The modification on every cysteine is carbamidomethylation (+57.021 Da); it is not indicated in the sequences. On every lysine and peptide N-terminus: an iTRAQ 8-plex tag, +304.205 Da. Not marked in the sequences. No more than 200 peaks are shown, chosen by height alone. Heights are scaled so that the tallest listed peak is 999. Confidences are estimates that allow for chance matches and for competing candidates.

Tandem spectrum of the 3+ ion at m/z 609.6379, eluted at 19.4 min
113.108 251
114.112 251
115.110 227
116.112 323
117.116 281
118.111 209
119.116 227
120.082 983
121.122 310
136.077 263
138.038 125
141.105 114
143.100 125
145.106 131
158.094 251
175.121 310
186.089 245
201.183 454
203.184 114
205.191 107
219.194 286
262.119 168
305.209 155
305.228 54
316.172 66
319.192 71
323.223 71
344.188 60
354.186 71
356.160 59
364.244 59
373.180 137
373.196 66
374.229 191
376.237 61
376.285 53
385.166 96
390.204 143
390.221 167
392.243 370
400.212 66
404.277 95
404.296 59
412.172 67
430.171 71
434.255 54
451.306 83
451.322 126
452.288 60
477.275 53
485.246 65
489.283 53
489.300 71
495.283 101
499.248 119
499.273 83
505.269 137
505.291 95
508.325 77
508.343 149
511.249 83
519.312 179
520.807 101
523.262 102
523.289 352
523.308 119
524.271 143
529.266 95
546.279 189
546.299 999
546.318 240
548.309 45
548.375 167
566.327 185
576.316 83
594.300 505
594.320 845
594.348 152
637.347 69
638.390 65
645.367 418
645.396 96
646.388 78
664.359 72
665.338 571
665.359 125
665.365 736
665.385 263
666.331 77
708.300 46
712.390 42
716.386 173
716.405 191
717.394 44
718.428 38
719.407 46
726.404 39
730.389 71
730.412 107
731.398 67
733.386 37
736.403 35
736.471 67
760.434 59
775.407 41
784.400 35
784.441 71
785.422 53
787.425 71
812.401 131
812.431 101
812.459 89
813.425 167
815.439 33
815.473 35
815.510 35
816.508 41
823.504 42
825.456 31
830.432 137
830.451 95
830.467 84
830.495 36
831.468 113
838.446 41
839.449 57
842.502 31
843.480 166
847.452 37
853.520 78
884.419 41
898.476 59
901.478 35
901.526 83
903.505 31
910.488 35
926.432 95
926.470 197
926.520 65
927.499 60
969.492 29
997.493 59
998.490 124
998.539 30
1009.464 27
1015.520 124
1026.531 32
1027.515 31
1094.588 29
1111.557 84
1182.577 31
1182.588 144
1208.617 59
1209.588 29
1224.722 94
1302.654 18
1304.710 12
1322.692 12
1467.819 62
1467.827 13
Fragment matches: 113.108 -> reporter, 114.112 -> reporter, 115.110 -> reporter, 116.112 -> reporter, 117.116 -> reporter, 118.111 -> reporter, 119.116 -> reporter, 121.122 -> reporter, 158.094 -> y1-NH3, 175.121 -> y1, 364.244 -> a1, 373.180 -> y4-NH3, 390.204 -> y4, 392.243 -> b1, 489.283 -> y5, 495.283 -> a2, 505.269 -> b2-H2O, 523.289 -> b2, 529.266 -> y6-NH3, 546.299 -> y6, 566.327 -> a3, 576.316 -> b3-H2O, 594.320 -> b3, 645.367 -> y7, 665.359 -> b4, 716.405 -> y8, 812.431 -> b5, 813.425 -> y9-NH3, 830.451 -> y9, 898.476 -> a6, 901.478 -> y10, 926.470 -> b6, 997.493 -> b7, 998.490 -> y11-NH3, 1015.520 -> y11, 1111.557 -> b8, 1182.588 -> b9
Peptide call: SMAAFNANAVGVGSAR
Estimated probability: 99%
Modified residues: only the fixed ones
Molecular formula: C70[13C]7H127N24[15N]O24S
Error: -27.0 ppm
Share of listed intensity explained: 38%
Bond coverage: 13 of 15
Neutral mass: 1825.892 Da

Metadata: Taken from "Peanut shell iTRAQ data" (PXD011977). Material from Arachis hypogaea was analysed. Sample details: run type: fraction series; material: shell; extract: high-pH reversed-phase peptide fraction; itraq channels: mixed treatment conditions. Enzyme used for proteolysis: trypsin. The spectra were recorded on TripleTOF 5600.